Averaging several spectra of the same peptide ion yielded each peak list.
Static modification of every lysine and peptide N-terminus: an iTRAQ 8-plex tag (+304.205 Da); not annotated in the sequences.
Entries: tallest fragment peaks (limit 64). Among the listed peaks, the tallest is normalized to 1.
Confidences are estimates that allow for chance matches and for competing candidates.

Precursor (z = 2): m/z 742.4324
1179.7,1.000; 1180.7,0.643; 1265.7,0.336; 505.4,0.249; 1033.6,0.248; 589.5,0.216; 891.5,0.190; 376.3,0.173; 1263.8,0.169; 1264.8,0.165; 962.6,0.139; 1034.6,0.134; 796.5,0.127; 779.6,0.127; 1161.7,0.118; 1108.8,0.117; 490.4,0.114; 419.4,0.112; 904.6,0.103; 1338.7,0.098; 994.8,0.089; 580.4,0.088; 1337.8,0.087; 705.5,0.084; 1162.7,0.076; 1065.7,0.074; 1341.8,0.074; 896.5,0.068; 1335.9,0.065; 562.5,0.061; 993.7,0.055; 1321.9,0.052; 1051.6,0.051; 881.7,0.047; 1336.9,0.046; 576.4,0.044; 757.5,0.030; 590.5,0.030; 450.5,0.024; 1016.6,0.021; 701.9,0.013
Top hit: NAVVSEEK [high]
Modified residues: only the fixed ones; Calculated mass: 1482.8503 Da
Annotation:
m/z 1033.6: b7
m/z 589.5: b3
m/z 1034.6: b7 iso1
m/z 796.5: y4
m/z 779.6: y4-NH3
m/z 490.4: b2
m/z 419.4: b1
m/z 904.6: b6
m/z 994.8: y6
m/z 580.4: y2
m/z 1065.7: y7
m/z 562.5: y2-H2O
m/z 757.5: b5-H2O
m/z 590.5: b3 iso1
m/z 1016.6: b7-NH3

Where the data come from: The sample originates from Arabidopsis thaliana. Fragmentation was done with CID. MS2 resolution: low (0.5 m/z tolerance).